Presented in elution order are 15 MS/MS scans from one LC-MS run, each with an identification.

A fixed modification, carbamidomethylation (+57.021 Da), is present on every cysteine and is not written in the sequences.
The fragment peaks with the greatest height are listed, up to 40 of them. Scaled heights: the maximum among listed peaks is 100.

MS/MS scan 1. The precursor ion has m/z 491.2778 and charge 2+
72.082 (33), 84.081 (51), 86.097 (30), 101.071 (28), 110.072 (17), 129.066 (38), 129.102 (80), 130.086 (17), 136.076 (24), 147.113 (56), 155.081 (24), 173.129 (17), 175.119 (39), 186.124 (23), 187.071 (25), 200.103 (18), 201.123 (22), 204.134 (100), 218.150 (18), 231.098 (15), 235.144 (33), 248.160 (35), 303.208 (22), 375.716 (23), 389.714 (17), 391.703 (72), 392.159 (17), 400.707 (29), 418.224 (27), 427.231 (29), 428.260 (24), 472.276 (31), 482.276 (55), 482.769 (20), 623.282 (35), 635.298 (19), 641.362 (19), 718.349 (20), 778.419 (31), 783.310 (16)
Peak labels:
- immonium K-17, 84.081
- immonium L/I, 86.097
- immonium H, 110.072
- y1-18, 129.102
- y1-17, 130.086
- y1, 147.113
- y2-18, 186.124
- y2, 204.134
- b6^2+, 389.714
- b7^2+, 418.224
- p-18^2+, 482.276
- p-17^2+, 482.769
- b5, 641.362
- b6, 778.419
Peptide matches:
1. ILREEHGK: probable, 90%

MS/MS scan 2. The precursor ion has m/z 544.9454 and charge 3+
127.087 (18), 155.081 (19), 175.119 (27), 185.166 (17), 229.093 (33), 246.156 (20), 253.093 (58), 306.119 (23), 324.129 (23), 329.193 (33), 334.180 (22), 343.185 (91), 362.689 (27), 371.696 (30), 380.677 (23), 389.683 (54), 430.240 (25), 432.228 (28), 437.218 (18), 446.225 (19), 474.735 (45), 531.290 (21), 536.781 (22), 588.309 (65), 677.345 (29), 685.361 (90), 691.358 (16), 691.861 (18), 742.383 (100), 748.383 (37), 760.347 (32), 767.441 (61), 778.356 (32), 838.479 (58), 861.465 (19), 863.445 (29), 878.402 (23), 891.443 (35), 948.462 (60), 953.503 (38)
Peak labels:
- internal PG-28, 127.087
- internal PG, 155.081
- y1, 175.119
- y3, 329.193
- y7-18^2+, 334.180
- y7^2+, 343.185
- y8-18^2+, 362.689
- y8^2+, 371.696
- b7-18^2+, 380.677
- b7^2+, 389.683
- y4, 430.240
- b8-18^2+, 437.218
- b8^2+, 446.225
- b9^2+, 474.735
- y5, 531.290
- y6, 588.309
- y7, 685.361
- y14^2+, 691.358
- y14^2+ M+1, 691.861
- y8, 742.383
- b7-18, 760.347
- b7, 778.356
- a8, 863.445
- b8, 891.443
- b9, 948.462
Peptide matches:
1. NHREPGSIGPGTTPGR: secure, 99%

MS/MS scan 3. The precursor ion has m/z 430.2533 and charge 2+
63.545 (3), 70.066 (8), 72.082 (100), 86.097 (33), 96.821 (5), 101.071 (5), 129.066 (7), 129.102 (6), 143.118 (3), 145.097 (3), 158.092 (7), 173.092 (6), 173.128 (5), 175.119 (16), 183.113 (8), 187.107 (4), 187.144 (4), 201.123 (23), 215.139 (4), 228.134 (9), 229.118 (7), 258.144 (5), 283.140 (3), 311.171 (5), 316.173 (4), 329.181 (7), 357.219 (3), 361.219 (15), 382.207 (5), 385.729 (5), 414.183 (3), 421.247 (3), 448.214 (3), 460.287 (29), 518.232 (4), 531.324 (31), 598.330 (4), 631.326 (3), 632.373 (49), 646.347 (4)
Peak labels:
- immonium V, 72.082
- a2, 101.071
- b2, 129.066
- internal TA-28, 145.097
- y1-17, 158.092
- internal TA, 173.092
- internal VT-28, 173.128
- y1, 175.119
- internal VT-18, 183.113
- internal VS, 187.107
- internal VT, 201.123
- b3, 228.134
- internal GVT, 258.144
- b4-18, 311.171
- b4, 329.181
- y7-18^2+, 357.219
- y3, 361.219
- b5-18, 382.207
- y8-18^2+, 385.729
- p-18^2+, 421.247
- y4, 460.287
- y5, 531.324
- y6, 632.373
Peptide matches:
1. AGVTAVSVR: secure, 99%

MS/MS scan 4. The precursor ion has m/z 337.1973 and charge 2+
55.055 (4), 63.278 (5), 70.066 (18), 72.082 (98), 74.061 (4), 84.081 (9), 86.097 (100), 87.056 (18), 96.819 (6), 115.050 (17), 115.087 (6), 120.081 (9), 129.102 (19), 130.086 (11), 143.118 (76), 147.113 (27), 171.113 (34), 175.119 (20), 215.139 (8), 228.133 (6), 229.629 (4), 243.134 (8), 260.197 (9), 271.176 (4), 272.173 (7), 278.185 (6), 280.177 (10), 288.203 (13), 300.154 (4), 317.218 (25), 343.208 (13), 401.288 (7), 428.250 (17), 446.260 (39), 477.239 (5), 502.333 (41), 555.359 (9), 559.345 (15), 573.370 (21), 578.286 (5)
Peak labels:
- immonium K-17, 84.081
- immonium L/I, 86.097
- a2, 87.056
- b2, 115.050
- y1-18, 129.102
- y1-17, 130.086
- y1, 147.113
- b3, 228.133
- y2, 260.197
- y5^2+, 280.177
- internal GLE, 300.154
- y3, 317.218
- y4-18, 428.250
- y4, 446.260
- y5, 559.345
Peptide matches:
1. GGLEGLK: secure, 99%

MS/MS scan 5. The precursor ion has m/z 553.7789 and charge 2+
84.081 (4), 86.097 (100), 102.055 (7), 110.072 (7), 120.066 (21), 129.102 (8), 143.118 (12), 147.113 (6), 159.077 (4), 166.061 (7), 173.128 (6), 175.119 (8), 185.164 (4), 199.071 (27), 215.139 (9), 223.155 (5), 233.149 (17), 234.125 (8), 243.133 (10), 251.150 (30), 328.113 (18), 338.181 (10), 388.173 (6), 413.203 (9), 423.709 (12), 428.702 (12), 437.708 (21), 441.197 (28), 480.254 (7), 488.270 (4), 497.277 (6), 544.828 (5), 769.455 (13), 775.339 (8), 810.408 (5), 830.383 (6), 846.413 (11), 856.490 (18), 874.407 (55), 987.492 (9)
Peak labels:
- immonium L/I, 86.097
- y1-18, 102.055
- y1, 120.066
- b2, 159.077
- y2-18, 215.139
- y2, 233.149
- b7^2+, 388.173
- b8-18^2+, 428.702
- b8^2+, 437.708
- b7, 775.339
- b8-64, 810.408
- a8, 846.413
- b8, 874.407
- b9, 987.492
Peptide matches:
1. TGM[+15.9949]DRPTVIT: probable, 90%

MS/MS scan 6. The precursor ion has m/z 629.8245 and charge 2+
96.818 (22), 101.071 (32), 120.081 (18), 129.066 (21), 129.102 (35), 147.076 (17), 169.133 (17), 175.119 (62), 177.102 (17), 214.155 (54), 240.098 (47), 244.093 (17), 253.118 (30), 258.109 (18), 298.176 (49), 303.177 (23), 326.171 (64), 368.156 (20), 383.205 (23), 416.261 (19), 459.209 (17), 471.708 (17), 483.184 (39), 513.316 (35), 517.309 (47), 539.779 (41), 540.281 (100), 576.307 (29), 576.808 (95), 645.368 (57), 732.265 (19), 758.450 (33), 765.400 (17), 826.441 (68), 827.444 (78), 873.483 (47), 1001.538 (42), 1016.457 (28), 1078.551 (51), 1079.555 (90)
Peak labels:
- immonium Q, 101.071
- y1, 175.119
- b2-18, 240.098
- b2, 258.109
- y2, 303.177
- b3-18, 368.156
- y3, 416.261
- b4-18, 483.184
- y4, 517.309
- y5, 645.368
- y6, 758.450
- y7, 873.483
- y8, 1001.538
Peptide matches:
1. EQQDLQTLQR: secure, 99%

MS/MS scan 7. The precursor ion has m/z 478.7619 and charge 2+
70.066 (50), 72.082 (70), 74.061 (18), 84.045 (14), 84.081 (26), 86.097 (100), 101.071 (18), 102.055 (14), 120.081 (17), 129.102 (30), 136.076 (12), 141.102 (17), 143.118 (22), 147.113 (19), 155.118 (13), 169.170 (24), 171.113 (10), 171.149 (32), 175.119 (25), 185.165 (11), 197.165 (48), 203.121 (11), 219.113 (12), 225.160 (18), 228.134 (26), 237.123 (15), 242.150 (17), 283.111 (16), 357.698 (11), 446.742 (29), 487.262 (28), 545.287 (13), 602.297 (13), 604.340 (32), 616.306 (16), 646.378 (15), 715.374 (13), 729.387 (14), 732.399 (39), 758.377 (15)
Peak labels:
- immonium P, 70.066
- immonium E-18, 84.045
- immonium L/I, 86.097
- immonium E, 102.055
- y1, 175.119
- b2, 228.134
- y5, 487.262
- y6, 616.306
- y7, 729.387
Peptide matches:
1. LNLEGPSAR: secure, 99%

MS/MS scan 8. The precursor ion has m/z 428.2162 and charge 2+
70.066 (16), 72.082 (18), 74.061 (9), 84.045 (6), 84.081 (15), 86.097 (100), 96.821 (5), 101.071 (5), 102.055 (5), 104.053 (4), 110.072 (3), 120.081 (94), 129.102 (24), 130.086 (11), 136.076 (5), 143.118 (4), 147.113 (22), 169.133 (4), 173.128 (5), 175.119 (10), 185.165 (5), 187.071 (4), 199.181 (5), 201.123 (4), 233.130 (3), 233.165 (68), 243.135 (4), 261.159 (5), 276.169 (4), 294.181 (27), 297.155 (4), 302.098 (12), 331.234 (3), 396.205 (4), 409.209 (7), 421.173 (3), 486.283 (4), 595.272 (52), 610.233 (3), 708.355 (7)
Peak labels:
- immonium E-18, 84.045
- immonium K-17, 84.081
- immonium L/I, 86.097
- immonium E, 102.055
- immonium F, 120.081
- y1-18, 129.102
- y1-17, 130.086
- y1, 147.113
- internal GE, 187.071
- a2, 233.165
- b2, 261.159
- y2-18, 276.169
- y2, 294.181
- internal GED, 302.098
- y3, 409.209
- y5, 595.272
- y6, 708.355
Peptide matches:
1. FIGEDFK: secure, 99%

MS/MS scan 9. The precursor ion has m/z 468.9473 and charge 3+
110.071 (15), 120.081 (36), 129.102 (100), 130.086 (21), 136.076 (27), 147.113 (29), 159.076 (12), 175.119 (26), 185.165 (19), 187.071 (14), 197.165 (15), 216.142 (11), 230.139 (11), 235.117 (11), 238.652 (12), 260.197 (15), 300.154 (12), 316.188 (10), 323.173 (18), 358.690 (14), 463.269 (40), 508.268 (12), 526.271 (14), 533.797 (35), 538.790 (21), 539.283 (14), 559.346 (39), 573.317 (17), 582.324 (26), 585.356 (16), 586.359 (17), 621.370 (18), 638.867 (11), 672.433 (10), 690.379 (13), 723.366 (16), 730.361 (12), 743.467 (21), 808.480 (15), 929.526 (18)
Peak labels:
- immonium H, 110.071
- y1-18, 129.102
- y1-17, 130.086
- y1, 147.113
- internal GE-28, 159.076
- internal GE, 187.071
- b4-17^2+, 230.139
- internal PH, 235.117
- b4^2+, 238.652
- y2, 260.197
- internal IGE, 300.154
- b6-17^2+, 323.173
- b7-17^2+, 358.690
- p-17^3+, 463.269
- b10-17^2+, 508.268
- y10^2+, 533.797
- y5, 559.346
- b11^2+, 573.317
- y11^2+, 582.324
- y12^2+, 638.867
- y6, 672.433
- y7, 743.467
- y9, 929.526
Peptide matches:
1. KLPHGEAIGELLK: secure, 99%

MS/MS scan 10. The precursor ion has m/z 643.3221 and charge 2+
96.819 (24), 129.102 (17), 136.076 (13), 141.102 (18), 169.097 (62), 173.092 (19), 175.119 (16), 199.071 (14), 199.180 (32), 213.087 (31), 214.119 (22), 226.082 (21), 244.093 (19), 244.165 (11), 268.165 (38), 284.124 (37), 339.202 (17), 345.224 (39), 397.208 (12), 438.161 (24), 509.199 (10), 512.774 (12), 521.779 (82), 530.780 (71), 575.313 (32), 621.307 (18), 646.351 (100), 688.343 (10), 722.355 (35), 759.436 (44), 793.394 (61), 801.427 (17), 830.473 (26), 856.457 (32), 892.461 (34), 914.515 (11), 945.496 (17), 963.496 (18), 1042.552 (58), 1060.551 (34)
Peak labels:
- internal AT, 173.092
- y1, 175.119
- internal PD, 213.087
- b2-18, 226.082
- b2, 244.093
- internal PDA, 284.124
- y3, 345.224
- internal PDAI, 397.208
- b4-18, 438.161
- b5-18, 509.199
- y10-18^2+, 512.774
- y10^2+, 521.779
- y5, 575.313
- y6, 646.351
- y7, 759.436
- y8, 830.473
- y9, 945.496
- y10, 1042.552
Peptide matches:
1. ENPDAIATELGR: secure, 99%
Likely co-fragmented peptide: LIPAVATGNQFR, charge 2, m/z 643.87; its peaks: y5 621.307, y6 722.355, y7 793.394, y8 892.461, y9 963.496, y10 1060.551

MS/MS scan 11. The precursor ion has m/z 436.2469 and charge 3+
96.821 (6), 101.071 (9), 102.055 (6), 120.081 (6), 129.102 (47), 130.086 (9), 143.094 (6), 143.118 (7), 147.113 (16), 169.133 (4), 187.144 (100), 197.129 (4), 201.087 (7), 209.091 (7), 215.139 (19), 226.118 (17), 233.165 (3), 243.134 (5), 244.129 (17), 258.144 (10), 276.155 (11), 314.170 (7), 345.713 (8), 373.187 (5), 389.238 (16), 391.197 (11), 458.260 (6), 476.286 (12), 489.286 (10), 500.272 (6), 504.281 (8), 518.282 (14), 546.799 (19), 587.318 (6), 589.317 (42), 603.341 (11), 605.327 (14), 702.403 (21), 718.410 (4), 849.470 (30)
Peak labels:
- immonium E, 102.055
- immonium F, 120.081
- y1-18, 129.102
- y1-17, 130.086
- y1, 147.113
- a2, 187.144
- b2-18, 197.129
- internal AE, 201.087
- b2, 215.139
- internal EL, 243.134
- internal DK, 244.129
- y2-18, 258.144
- y2, 276.155
- internal IAE, 314.170
- y3, 389.238
- internal DKF, 391.197
- b4, 458.260
- y8^2+, 489.286
- y4-18, 500.272
- internal LDKF, 504.281
- y4, 518.282
- y9^2+, 546.799
- b5-18, 587.318
- y5, 589.317
- y10^2+, 603.341
- b5, 605.327
- y6, 702.403
- b6, 718.410
- y7, 849.470
Peptide matches:
1. TLDKFIAELEK: secure, 99%

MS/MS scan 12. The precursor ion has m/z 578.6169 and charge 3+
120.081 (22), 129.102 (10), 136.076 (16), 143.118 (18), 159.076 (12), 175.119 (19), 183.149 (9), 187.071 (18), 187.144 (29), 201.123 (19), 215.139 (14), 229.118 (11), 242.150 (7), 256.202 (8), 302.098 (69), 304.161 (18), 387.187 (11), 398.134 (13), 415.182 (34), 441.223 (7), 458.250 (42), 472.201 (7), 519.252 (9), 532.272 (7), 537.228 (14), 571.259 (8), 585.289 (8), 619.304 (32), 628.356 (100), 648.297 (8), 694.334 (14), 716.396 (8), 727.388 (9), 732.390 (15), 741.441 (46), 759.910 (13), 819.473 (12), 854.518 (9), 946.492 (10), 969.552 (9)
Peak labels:
- y1, 175.119
- y2, 304.161
- b4, 472.201
- y4, 532.272
- y5, 619.304
- y6, 732.390
Peptide matches:
1. DDLQVVATCLSLDER: probable, 90%

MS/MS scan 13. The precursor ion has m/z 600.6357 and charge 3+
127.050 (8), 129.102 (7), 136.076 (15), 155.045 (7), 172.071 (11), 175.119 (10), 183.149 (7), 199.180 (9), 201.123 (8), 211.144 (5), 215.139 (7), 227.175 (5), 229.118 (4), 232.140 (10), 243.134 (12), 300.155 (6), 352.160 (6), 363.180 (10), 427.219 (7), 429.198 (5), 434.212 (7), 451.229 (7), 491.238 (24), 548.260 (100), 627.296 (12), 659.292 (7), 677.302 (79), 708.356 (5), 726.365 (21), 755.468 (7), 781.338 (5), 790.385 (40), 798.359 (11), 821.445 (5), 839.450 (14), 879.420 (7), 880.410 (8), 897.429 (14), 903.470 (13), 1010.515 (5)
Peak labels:
- b2-17, 155.045
- b2, 172.071
- y1, 175.119
- internal LL-28, 199.180
- internal TV, 201.123
- internal LE-28, 215.139
- internal LL, 227.175
- internal VE, 229.118
- y2, 232.140
- internal LE, 243.134
- internal VEA, 300.155
- b4-18, 352.160
- y3, 363.180
- internal PTVE, 427.219
- internal VEAE, 429.198
- b5-18, 451.229
- y5, 491.238
- y6, 548.260
- internal PTVEAE, 627.296
- y7-18, 659.292
- y7, 677.302
- b8-17, 781.338
- y8, 790.385
- b8, 798.359
- b9-18, 879.420
- b9-17, 880.410
- b9, 897.429
- y9, 903.470
- b10, 1010.515
Peptide matches:
1. GNPTVEAEVLLEGGAMGR: secure, 99%

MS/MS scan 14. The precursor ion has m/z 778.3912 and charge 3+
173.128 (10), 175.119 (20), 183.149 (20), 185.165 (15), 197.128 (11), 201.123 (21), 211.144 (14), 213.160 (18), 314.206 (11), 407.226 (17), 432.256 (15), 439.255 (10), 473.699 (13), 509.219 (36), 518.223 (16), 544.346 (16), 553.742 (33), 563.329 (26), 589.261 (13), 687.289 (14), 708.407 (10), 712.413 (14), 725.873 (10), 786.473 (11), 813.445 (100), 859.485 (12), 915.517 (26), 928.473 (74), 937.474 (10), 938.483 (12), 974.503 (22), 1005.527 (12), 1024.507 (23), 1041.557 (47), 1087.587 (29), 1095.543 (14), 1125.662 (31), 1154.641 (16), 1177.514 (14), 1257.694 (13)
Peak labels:
- y1, 175.119
- y4, 432.256
- b6, 687.289
- y6, 708.407
- y8, 937.474
- y8 M+1, 938.483
- y9, 1024.507
- y10, 1095.543
Peptide matches:
1. AETEQQPLLDLASNDYLGLSR: probable, 90%

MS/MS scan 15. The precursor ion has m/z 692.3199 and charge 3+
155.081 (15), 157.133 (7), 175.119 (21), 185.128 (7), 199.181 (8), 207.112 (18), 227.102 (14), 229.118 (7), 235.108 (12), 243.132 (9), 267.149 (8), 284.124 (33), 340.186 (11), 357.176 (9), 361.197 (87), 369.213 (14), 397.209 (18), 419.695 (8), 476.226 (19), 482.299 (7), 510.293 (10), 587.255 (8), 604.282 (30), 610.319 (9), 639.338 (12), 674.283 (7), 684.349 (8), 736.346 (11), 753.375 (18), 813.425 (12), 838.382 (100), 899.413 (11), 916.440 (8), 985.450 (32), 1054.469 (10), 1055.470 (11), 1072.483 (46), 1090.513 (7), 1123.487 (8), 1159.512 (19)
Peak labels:
- b2, 155.081
- y1, 175.119
- internal SF-28, 207.112
- internal PE, 227.102
- internal SF, 235.108
- internal EI, 243.132
- b3, 284.124
- internal PEI, 340.186
- internal LEN, 357.176
- y2, 361.197
- a4, 369.213
- b4, 397.209
- y6^2+, 419.695
- y3, 476.226
- a5, 482.299
- b5, 510.293
- y4-17, 587.255
- y4, 604.282
- b6, 639.338
- y5-17, 674.283
- b7-17, 736.346
- b7, 753.375
- y6, 838.382
- b8-17, 899.413
- b8, 916.440
- y7, 985.450
- y8-18, 1054.469
- y8-18 M+1, 1055.470
- y8, 1072.483
- y9, 1159.512
Peptide matches:
1. GPEILENYSSFFSQDWR: secure, 99%

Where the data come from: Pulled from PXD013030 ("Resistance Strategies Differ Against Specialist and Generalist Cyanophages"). Conditions of this sample: organism: Synechococcus; treatment: uninfected. The proteins had been digested by trypsin. MS/MS on Q Exactive, fragmentation by HCD.